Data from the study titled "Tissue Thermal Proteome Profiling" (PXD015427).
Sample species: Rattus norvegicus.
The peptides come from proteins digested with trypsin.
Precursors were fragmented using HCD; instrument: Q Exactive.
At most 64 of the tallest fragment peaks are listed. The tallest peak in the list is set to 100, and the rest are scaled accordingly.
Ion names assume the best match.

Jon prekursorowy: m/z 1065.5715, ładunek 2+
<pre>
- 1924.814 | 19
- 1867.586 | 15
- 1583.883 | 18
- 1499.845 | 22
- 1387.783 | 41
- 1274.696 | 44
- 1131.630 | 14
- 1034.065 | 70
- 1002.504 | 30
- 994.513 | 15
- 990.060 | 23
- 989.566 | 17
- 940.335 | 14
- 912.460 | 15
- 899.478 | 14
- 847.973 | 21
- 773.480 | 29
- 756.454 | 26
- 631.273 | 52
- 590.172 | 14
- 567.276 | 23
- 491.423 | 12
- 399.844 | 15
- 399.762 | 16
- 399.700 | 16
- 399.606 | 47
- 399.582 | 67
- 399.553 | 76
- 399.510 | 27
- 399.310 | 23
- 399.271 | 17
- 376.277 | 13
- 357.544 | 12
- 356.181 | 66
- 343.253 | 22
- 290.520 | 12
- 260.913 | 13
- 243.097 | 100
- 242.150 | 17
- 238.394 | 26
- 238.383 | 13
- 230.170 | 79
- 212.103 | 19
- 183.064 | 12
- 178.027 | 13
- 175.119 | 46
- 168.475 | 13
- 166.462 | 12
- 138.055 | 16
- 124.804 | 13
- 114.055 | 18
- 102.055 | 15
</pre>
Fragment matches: 102.06 -> immonium E; 114.06 -> b1; 175.12 -> y1; 230.17 -> whole tag; 243.10 -> b2; 356.18 -> b3; 567.28 -> b5-CH4SO; 631.27 -> b5; 756.45 -> y5-NH3; 773.48 -> y5; 1499.85 -> y11
Possible identities:
1. (+42.01)-AELQM(+15.99)LLEEEIPSGK(+229.16)R: highly likely
Chemical formula: C89[13C]4H157N22[15N]O31S
Calculated monoisotopic mass: 2129.1241 Da
Error: +2.0 ppm
Share of listed intensity explained: 34%
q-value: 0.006
Protein: Abl interactor 1 (Abi1, Q9QZM5)
Organism: Rattus norvegicus
Precursor neutral mass: 2129.128 Da
Residues the ladder does not order: Q4-M5, L6-I11, P12-K15